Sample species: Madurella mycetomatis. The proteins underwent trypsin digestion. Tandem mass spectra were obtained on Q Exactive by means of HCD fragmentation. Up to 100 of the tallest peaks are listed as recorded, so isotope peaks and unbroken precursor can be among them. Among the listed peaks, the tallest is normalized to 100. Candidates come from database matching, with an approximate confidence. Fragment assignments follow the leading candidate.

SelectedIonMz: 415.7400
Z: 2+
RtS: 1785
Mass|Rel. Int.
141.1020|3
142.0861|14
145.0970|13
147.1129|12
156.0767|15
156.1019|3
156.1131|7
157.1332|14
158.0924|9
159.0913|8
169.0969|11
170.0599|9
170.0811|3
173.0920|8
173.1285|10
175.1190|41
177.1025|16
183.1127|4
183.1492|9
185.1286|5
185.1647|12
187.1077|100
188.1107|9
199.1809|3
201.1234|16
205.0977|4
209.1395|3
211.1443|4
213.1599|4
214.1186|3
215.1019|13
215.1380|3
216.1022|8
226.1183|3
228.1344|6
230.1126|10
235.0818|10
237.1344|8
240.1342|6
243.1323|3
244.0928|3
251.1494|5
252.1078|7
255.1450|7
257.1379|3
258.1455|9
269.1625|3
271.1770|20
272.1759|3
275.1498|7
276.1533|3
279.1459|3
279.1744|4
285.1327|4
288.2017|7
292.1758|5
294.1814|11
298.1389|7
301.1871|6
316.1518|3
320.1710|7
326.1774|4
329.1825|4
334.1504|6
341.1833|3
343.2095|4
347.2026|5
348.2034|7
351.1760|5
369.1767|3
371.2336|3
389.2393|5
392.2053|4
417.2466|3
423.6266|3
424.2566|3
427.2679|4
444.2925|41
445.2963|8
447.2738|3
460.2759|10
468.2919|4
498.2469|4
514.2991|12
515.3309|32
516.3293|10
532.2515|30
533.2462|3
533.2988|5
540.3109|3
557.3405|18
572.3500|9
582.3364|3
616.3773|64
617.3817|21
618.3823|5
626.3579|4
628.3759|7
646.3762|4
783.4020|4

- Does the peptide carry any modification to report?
  No modification to report.

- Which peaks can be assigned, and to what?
  158.09,y1-NH3
175.12,y1
187.11,a2
188.11,a2+i
215.10,b2
228.13,AGV internal
230.11,TAG internal
271.18,y2-NH3
288.20,y2
298.14,b3-H2O
316.15,b3
329.18,VTAG internal
369.18,b4-H2O
427.27,y4-NH3
444.29,y4
445.30,y4+i
515.33,y5
516.33,y5+i
616.38,y6
617.38,y6+i
618.38,y6+2i

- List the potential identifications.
  1. DVTAGVLR - secure, 98%

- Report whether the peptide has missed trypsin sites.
  Missed cleavages: none.